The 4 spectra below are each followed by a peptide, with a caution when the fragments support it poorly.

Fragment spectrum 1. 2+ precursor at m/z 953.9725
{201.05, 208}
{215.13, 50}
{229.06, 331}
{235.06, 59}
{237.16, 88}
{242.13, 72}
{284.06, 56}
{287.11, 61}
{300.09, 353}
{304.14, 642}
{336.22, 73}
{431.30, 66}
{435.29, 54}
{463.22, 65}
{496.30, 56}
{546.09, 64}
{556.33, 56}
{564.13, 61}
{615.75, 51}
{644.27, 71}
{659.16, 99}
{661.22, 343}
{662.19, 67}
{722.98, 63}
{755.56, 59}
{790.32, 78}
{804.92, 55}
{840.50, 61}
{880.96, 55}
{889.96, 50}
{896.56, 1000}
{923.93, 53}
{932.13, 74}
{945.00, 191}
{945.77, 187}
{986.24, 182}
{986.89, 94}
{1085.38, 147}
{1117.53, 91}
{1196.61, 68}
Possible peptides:
1. DLAYTLQVGREPMEER (confidence 99%)
Error: +2.6 ppm
Labelled peaks:
{201.05, 208} <a2>
{215.13, 50} <?>
{229.06, 331} <b2>
{235.06, 59} <?>
{237.16, 88} <?>
{242.13, 72} <?>
{284.06, 56} <?>
{287.11, 61} <y2-NH3>
{300.09, 353} <b3>
{304.14, 642} <y2>
{336.22, 73} <?>
{431.30, 66} <?>
{435.29, 54} <a4>
{463.22, 65} <b4>
{496.30, 56} <?>
{546.09, 64} <?>
{556.33, 56} <?>
{564.13, 61} <?>
{615.75, 51} <y10^2>
{644.27, 71} <y5-NH3>
{659.16, 99} <b6-H2O>
{661.22, 343} <y5>
{662.19, 67} <y5 iso1>
{722.98, 63} <y12^2>
{755.56, 59} <?>
{790.32, 78} <y6>
{804.92, 55} <?>
{840.50, 61} <?>
{880.96, 55} <?>
{889.96, 50} <?>
{896.56, 1000} <y15^2>
{923.93, 53} <?>
{932.13, 74} <?>
{945.00, 191} <prec-H2O^2>
{945.77, 187} <?>
{986.24, 182} <?>
{986.89, 94} <?>
{1085.38, 147} <y9-NH3>
{1117.53, 91} <b10>
{1196.61, 68} <?>

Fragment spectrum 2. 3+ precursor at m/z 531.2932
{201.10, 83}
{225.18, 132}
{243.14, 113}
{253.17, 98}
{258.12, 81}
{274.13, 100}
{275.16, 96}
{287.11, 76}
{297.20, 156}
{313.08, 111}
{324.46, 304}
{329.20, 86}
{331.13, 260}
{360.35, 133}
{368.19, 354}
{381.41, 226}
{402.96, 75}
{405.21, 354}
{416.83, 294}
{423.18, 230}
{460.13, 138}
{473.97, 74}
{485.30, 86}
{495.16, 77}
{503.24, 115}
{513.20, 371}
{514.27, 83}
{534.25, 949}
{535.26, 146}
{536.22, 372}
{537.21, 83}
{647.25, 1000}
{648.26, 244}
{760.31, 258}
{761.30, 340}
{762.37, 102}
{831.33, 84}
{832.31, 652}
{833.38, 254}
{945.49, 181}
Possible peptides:
1. GEHVLPGAALLEMVR (confidence 99%)
Error: +1.6 ppm
Labelled peaks:
{201.10, 83} <?>
{225.18, 132} <?>
{243.14, 113} <?>
{253.17, 98} <?>
{258.12, 81} <?>
{274.13, 100} <y2>
{275.16, 96} <?>
{287.11, 76} <?>
{297.20, 156} <?>
{313.08, 111} <?>
{324.46, 304} <y5^2>
{329.20, 86} <?>
{331.13, 260} <?>
{360.35, 133} <?>
{368.19, 354} <?>
{381.41, 226} <b8^2>
{402.96, 75} <?>
{405.21, 354} <y3>
{416.83, 294} <b9^2>
{423.18, 230} <b4>
{460.13, 138} <?>
{473.97, 74} <?>
{485.30, 86} <?>
{495.16, 77} <?>
{503.24, 115} <?>
{513.20, 371} <?>
{514.27, 83} <?>
{534.25, 949} <y4>
{535.26, 146} <y4 iso1>
{536.22, 372} <b5>
{537.21, 83} <b5 iso1>
{647.25, 1000} <y5>
{648.26, 244} <y5 iso1>
{760.31, 258} <y6>
{761.30, 340} <b8>
{762.37, 102} <b8 iso1>
{831.33, 84} <y7>
{832.31, 652} <b9>
{833.38, 254} <b9 iso1>
{945.49, 181} <b10>

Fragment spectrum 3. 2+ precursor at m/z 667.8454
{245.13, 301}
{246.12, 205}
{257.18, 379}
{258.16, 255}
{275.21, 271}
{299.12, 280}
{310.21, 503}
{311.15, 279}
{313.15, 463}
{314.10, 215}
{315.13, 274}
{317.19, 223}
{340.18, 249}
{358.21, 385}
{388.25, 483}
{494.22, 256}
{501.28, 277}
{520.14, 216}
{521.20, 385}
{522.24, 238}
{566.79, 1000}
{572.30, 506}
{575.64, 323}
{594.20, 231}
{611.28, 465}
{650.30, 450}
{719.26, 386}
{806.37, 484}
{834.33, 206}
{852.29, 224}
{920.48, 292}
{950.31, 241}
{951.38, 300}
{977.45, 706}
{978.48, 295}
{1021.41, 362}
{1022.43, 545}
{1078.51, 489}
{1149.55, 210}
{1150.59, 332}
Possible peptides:
1. ANATGNSFAIAAAR (confidence 99%)
Error: +1.8 ppm
Labelled peaks:
{245.13, 301} <?>
{246.12, 205} <y2>
{257.18, 379} <b3>
{258.16, 255} <?>
{275.21, 271} <?>
{299.12, 280} <y3-H2O>
{310.21, 503} <?>
{311.15, 279} <?>
{313.15, 463} <?>
{314.10, 215} <?>
{315.13, 274} <?>
{317.19, 223} <y3>
{340.18, 249} <b4-H2O>
{358.21, 385} <b4>
{388.25, 483} <y4>
{494.22, 256} <?>
{501.28, 277} <y5>
{520.14, 216} <?>
{521.20, 385} <?>
{522.24, 238} <?>
{566.79, 1000} <?>
{572.30, 506} <y6>
{575.64, 323} <?>
{594.20, 231} <?>
{611.28, 465} <?>
{650.30, 450} <?>
{719.26, 386} <y7>
{806.37, 484} <y8>
{834.33, 206} <b9>
{852.29, 224} <?>
{920.48, 292} <y9>
{950.31, 241} <?>
{951.38, 300} <?>
{977.45, 706} <y10>
{978.48, 295} <y10 iso1>
{1021.41, 362} <?>
{1022.43, 545} <?>
{1078.51, 489} <y11>
{1149.55, 210} <y12>
{1150.59, 332} <?>

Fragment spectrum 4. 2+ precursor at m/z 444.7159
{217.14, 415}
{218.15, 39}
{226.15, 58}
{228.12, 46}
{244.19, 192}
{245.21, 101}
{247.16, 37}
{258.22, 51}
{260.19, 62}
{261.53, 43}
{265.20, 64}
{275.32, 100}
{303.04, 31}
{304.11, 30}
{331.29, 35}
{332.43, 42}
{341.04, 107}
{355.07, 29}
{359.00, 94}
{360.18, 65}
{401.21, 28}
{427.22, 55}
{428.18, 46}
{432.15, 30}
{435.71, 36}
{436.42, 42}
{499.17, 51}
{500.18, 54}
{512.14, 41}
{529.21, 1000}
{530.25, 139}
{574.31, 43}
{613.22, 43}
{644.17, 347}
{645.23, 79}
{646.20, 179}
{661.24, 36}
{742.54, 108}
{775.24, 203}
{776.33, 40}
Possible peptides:
1. LMDPQER (confidence 65%)
2. IMDPQER (confidence 30%)
Leucine and isoleucine cannot be told apart here.
Labelled peaks, taking the likeliest candidate:
{217.14, 415} <a2>
{218.15, 39} <?>
{226.15, 58} <?>
{228.12, 46} <?>
{244.19, 192} <?>
{245.21, 101} <?>
{247.16, 37} <?>
{258.22, 51} <?>
{260.19, 62} <?>
{261.53, 43} <?>
{265.20, 64} <?>
{275.32, 100} <?>
{303.04, 31} <?>
{304.11, 30} <?>
{331.29, 35} <?>
{332.43, 42} <?>
{341.04, 107} <?>
{355.07, 29} <?>
{359.00, 94} <?>
{360.18, 65} <?>
{401.21, 28} <?>
{427.22, 55} <?>
{428.18, 46} <?>
{432.15, 30} <y3>
{435.71, 36} <?>
{436.42, 42} <?>
{499.17, 51} <?>
{500.18, 54} <?>
{512.14, 41} <y4-NH3>
{529.21, 1000} <y4>
{530.25, 139} <y4 iso1>
{574.31, 43} <?>
{613.22, 43} <?>
{644.17, 347} <y5>
{645.23, 79} <y5 iso1>
{646.20, 179} <?>
{661.24, 36} <?>
{742.54, 108} <?>
{775.24, 203} <y6>
{776.33, 40} <y6 iso1>

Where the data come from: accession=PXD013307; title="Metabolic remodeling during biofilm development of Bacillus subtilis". In terms of species, the sample is from Bacillus subtilis subsp. subtilis NCIB 3610 = ATCC 6051 = DSM 10. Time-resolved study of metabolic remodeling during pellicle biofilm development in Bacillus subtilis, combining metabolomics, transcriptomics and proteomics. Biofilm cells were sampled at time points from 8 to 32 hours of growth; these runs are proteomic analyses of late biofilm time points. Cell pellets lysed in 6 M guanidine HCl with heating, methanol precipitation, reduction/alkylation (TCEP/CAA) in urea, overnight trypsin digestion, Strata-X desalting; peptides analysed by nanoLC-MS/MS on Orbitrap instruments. Recorded for this sample: strain: NCIB 3610; material: pellicle biofilm cells; time: 28 h. Protease: trypsin. The experiment used HCD for fragmentation. Low-resolution MS/MS; allow 0.5 m/z on fragment masses.